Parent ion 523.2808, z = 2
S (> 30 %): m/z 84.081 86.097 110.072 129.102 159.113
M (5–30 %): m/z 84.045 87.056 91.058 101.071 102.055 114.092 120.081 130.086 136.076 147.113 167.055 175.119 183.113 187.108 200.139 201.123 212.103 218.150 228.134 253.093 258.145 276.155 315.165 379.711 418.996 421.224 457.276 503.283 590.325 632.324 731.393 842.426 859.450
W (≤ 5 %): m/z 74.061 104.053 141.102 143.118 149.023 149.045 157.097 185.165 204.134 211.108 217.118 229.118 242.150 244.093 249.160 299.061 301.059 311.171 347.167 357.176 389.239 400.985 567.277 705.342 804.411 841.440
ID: SVQVENLEK
Match probability: 99%
Also possible: none found
Modified residues: none
Theoretical neutral mass: 1044.5451 Da
Matched intensity: 70%
Protein's organism: Roseburia intestinalis
Observed mass: 1044.547 Da
Assigned peaks: 159.113 -> a2, 86.097 -> L/I immonium, 129.102 -> y1-H2O, 84.081 -> K-NH3 immonium, 101.071 -> Q immonium, 147.113 -> y1, 187.108 -> b2, 421.224 -> y7-H2O++, 84.045 -> E-H2O immonium, 731.393 -> y6, 130.086 -> y1-NH3, 859.450 -> y7, 200.139 -> int(VQ-CO), 632.324 -> y5, 87.056 -> N immonium, 842.426 -> y7-NH3, 201.123 -> int(VE-CO), 102.055 -> E immonium, 503.283 -> y4, 228.134 -> int(VQ), 315.165 -> b3, 276.155 -> y2, 258.145 -> y2-H2O, 211.108 -> int(VE-H2O), 357.176 -> int(QVE), 244.093 -> int(EN), 841.440 -> y7-H2O, 389.239 -> y3, 229.118 -> int(VE)

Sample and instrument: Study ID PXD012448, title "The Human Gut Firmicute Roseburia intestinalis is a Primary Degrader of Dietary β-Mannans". Sample origin: Roseburia intestinalis L1-82. Experimental condition: strain: L1-82; genome: PRJNA30005; medium: YCFA with 0.5% acetylated galactoglucomannan; time: mid-exponential phase. The digest was prepared with trypsin. Run on Q Exactive, fragmented with HCD.